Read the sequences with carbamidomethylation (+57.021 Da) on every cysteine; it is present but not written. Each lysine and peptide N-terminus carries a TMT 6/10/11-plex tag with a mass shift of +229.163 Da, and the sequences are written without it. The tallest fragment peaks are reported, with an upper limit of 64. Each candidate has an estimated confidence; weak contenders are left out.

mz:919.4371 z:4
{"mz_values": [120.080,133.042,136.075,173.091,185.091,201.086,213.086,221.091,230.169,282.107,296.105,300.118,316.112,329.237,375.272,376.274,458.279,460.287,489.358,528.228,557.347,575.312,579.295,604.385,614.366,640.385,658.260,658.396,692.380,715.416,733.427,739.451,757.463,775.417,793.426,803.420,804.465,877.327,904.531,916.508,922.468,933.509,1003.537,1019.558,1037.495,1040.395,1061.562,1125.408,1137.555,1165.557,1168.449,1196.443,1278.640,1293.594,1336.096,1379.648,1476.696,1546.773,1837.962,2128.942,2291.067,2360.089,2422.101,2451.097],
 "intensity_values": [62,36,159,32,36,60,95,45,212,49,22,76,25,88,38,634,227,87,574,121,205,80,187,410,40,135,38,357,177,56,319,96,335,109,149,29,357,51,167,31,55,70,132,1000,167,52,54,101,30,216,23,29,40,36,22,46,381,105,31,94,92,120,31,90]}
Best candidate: VEVTVFDPDSLDPDRCESCYGAEAEDIK 0.99
Chemical formula: C151[13C]8H246N36[15N]2O57S2 | Calculated mass: 3673.7170 Da | Mass error: +0.6 ppm | Protein match: Endoplasmic reticulum-Golgi intermediate compartment protein 3 (ERGIC3, Q9Y282) | Location: 127-154 | Species: Homo sapiens | Neutral mass: 3673.719 Da
Fragment assignments: Imm-F 120.080 | Imm-C(cam) 133.042 | Imm-Y 136.075 | int(AE-CO) 173.091 | int(DP-CO) 185.091 | int(AE) 201.086 | int(DP) 213.086 | int(YG) 221.091 | cleaved tag 230.169 | int(PDS-H2O) 282.107 | int(PDS) 300.118 | int(AED) 316.112 | b1 329.237 | y1 376.274 | b2 458.279 | y2 489.358 | int(PDSLD) 528.228 | b3 557.347 | y3 604.385 | b4-H2O 640.385 | int(PDRCE) 658.260 | b4 658.396 | y4-H2O 715.416 | y4 733.427 | b5-H2O 739.451 | b5 757.463 | y5 804.465 | b6 904.531 | y6 933.509 | b7 1019.558 | y8 1061.562 | b21^2 1336.096 | b12 1546.773 | y16 2128.942 | b18 2291.067 | b19 2451.097

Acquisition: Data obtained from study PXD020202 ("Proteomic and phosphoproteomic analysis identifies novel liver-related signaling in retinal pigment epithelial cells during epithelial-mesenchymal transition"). Sample: Homo sapiens. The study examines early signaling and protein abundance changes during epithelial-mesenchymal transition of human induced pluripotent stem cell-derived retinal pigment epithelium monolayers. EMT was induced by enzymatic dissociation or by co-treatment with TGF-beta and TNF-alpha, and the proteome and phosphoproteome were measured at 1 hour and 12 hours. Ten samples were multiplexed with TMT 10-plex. Urea lysis, reduction/alkylation, trypsin digestion, TMT 10-plex labelling, high-pH reversed-phase fractionation (24 global, 12 Fe3+-IMAC phospho fractions), nano C18 LC on Q Exactive, data-dependent HCD top 12. Conditions of this sample: strain: hiPSC-derived retinal pigment epithelium (from IMR-90 fibroblast iPSCs); material: cells. Protease used: trypsin. Instrument = Q Exactive. Processing: isotope clusters collapsed and converted to charge 1; other peaks left as measured.